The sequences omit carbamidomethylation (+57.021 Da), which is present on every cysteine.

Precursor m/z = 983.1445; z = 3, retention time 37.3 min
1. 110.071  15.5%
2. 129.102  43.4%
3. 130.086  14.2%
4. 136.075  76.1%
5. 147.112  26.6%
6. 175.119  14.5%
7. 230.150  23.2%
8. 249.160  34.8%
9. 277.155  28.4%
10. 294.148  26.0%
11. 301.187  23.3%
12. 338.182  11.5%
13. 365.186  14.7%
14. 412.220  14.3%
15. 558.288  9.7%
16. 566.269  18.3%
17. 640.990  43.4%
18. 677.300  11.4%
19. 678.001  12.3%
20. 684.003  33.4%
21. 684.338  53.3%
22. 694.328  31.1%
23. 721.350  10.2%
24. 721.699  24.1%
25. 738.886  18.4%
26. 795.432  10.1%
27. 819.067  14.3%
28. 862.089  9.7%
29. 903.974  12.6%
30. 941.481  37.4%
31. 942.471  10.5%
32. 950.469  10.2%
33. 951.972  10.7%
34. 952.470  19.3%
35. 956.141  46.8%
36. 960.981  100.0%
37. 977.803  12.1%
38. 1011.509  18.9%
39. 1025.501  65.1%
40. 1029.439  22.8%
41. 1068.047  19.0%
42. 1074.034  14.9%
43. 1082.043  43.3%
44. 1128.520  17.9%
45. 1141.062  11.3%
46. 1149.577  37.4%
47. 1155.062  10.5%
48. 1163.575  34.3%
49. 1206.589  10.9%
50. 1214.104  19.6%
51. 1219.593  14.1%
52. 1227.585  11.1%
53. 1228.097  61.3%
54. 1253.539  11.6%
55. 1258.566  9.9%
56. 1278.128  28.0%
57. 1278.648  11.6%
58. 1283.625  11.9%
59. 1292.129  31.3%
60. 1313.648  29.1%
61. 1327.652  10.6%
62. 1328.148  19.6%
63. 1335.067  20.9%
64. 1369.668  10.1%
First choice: RGGGILNSADRLHELSEDELYEQAM[+15.9949]K (confidence 0.90)
PTMs: oxidation on M25
Formula: C123H199N37O45S
Calculated monoisotopic mass: 2946.4141 Da
Precursor mass error: -0.8 ppm
Matched intensity: 56%
Taxon: Prevotella intermedia
Fragment annotation: imm H 110.071; y1-H2O 129.102; y1-NH3 130.086; imm Y 136.075; y1 147.112; y2-CH4SO 230.150; int. LY-CO 249.160; int. LY 277.155; y2 294.148; y3-CH4SO 301.187; y3 365.186; y5-CH4SO 558.288; y6-CH4SO 721.350; b14^2+ 738.886; b15^2+ 795.432; b10 941.481; b18-H2O^2+ 951.972; b18-NH3^2+ 952.470; b18^2+ 960.981; b19^2+ 1025.501; b20^2+ 1082.043; b21-NH3^2+ 1155.062; b21^2+ 1163.575; b22-NH3^2+ 1219.593; b22^2+ 1228.097; y10-H2O 1253.539; b23-NH3^2+ 1283.625; b23^2+ 1292.129; b24^2+ 1327.652; b24^2+ M+1 1328.148

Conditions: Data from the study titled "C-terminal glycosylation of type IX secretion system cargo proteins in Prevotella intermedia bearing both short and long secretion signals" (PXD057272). The sample was prepared from Prevotella intermedia ATCC 25611 = DSM 20706. Conditions of this sample: strain: ATCC 25611; medium: brain-heart infusion and tryptic soy broth with hemin, vitamin K and cysteine; time: 24 h growth. Digestion was done with trypsin. Spectra were acquired on Orbitrap Fusion Lumos.